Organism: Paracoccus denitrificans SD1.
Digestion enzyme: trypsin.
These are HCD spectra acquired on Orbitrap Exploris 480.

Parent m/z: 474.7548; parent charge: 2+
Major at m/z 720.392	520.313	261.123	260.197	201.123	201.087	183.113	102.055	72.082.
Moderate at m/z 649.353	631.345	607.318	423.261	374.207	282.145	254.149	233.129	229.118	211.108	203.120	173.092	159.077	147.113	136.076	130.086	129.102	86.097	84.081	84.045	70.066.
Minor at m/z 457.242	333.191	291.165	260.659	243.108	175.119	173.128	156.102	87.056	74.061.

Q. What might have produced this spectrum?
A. EVAEPYLK [99%]

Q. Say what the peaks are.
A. 70.066 = imm(P), 72.082 = imm(V), 84.045 = imm(E-18), 84.081 = imm(K-17), 86.097 = imm(L/I), 102.055 = a1, 129.102 = y1-18, 130.086 = y1-17, 136.076 = imm(Y), 147.113 = y1, 173.092 = int. AE-28, 201.087 = int. AE, 201.123 = a2, 211.108 = b2-18, 229.118 = b2, 233.129 = int. PY-28, 260.197 = y2, 260.659 = y4^2+, 261.123 = int. PY, 282.145 = b3-18, 374.207 = int. PYL, 423.261 = y3, 520.313 = y4, 631.345 = y5-18, 649.353 = y5, 720.392 = y6

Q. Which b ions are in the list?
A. b2.

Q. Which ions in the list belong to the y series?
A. y1, y2, y3, y4, y5 and y6.

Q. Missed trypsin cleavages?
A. No.